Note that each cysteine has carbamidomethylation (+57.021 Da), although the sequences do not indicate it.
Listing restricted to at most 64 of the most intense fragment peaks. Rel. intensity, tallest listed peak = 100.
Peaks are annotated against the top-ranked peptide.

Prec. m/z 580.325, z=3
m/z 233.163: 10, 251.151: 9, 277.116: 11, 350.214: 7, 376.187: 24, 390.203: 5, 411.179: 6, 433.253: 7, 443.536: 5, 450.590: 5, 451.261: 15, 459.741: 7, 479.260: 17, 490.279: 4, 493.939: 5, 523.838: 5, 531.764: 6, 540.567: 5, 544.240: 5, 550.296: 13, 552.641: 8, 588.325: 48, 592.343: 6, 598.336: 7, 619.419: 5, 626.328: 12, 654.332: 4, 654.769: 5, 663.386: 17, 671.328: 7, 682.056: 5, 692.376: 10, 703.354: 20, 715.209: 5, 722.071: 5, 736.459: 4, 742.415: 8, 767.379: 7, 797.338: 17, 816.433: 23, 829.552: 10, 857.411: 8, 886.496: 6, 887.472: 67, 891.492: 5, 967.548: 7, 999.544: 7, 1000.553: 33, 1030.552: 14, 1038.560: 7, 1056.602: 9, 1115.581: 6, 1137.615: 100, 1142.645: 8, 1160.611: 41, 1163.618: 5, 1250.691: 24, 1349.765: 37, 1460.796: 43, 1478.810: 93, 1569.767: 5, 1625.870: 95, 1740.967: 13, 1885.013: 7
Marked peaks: {"y3 +YLR": 451.261, "y4 +H": 588.325, "y5 +D": 703.354, "y6 +L": 816.433, "y7 +A": 887.472, "y8 +L": 1000.553, "y9 +H": 1137.615, "y10 +I": 1250.691, "y11 +V": 1349.765, "y11³⁺": 450.590, "y12 +E": 1478.810, "y13 +F": 1625.870, "b3 +LFE": 390.203, "y3-H2O": 433.253, "y12-H2O": 1460.796, "a2": 233.163, "IH internal": 251.151, "FE internal": 277.116, "FEV internal": 376.187, "EVIH internal": 479.260}
First choice: LFEVIHLALDHYLR
How sure: very high
Could also be: none
PTMs: none | Calculated monoisotopic mass: 1737.9566 Da | Matched intensity: 66% | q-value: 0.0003 | Observed mass: 1737.953 Da | Stretches of unproven order: Y12-R14

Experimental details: Biological source: Mus musculus. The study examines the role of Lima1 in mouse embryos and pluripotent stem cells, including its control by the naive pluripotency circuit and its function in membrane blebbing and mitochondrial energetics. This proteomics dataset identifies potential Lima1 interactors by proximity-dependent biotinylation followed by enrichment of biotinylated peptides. Sample details: treatment: proximity-dependent biotinylation of Lima1 interactors; extract: anti-biotin antibody enrichment of biotinylated peptides. Enzyme: trypsin. Instrument for these spectra: timsTOF Pro. Multiply charged fragments may be listed at their singly charged m/z, since the data were charge-deconvoluted.